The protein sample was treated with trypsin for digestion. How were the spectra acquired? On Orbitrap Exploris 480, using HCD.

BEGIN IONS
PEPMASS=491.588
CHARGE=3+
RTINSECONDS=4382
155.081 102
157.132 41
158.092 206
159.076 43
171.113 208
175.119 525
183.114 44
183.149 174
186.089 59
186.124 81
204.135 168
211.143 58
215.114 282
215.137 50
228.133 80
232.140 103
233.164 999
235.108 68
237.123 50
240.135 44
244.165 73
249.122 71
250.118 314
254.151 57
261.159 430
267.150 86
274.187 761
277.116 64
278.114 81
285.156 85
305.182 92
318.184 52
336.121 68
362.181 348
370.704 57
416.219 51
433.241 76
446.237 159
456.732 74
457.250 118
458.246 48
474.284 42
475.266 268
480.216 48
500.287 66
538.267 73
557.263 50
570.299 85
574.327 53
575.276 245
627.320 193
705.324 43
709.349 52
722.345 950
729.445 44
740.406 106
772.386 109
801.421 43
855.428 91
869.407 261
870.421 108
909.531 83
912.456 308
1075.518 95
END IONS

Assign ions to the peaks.
* 204.14 = y2+
* 305.18 = y3+
* 433.24 = y4+
* 570.30 = y5+
* 627.32 = y6+
* 740.41 = y7+
* 370.70 = y7++
* 855.43 = y8+
* 912.46 = y9+
* 456.73 = y9++
* 1075.52 = y10+
* 538.27 = y10++
* 171.11 = b2+
* 186.12 = y2-H2O+
* 416.22 = y4-NH3+

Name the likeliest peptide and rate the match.
LGINYGDLGHQTGK
ID confidence: confident

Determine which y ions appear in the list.
y2, y3, y4, y5, y6, y7, y8, y9 and y10.

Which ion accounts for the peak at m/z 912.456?
m/z 912.456 is identified as y9+, representing the last 9 residues (GDLGHQTGK), charge 1+.

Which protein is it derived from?
ABC transporter, periplasmic substrate-binding protein (Rmet_1211, Q1LP29), residues 259 to 272.